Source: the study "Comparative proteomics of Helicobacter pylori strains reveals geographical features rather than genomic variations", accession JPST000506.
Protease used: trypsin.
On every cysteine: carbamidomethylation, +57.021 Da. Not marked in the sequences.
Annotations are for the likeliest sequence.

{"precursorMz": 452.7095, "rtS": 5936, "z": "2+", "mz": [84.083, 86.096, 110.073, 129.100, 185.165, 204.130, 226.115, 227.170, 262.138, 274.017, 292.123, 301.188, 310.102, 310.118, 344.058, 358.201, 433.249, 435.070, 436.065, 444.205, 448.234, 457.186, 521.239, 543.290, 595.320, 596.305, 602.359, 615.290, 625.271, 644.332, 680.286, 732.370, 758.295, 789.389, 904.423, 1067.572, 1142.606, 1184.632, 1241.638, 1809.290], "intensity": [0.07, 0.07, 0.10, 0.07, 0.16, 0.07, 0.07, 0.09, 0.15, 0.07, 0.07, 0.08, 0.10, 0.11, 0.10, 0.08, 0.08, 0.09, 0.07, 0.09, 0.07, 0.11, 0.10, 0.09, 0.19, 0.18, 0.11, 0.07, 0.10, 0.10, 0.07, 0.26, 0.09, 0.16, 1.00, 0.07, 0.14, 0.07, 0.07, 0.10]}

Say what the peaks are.
| m/z | ion |
|---|---|
| 110.073 | imm. H |
| 262.138 | y2 |
| 310.118 | b3 |
| 444.205 | precursor-NH3²⁺ |
| 448.234 | y4 |
| 457.186 | b4 |
| 595.320 | y5 |
| 625.271 | b6-H2O |
| 732.370 | y6 |
| 789.389 | y7 |
| 904.423 | precursor |

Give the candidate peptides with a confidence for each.
DGHFSVDK
ID confidence: 0.99

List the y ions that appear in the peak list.
y2, y4, y5, y6 and y7.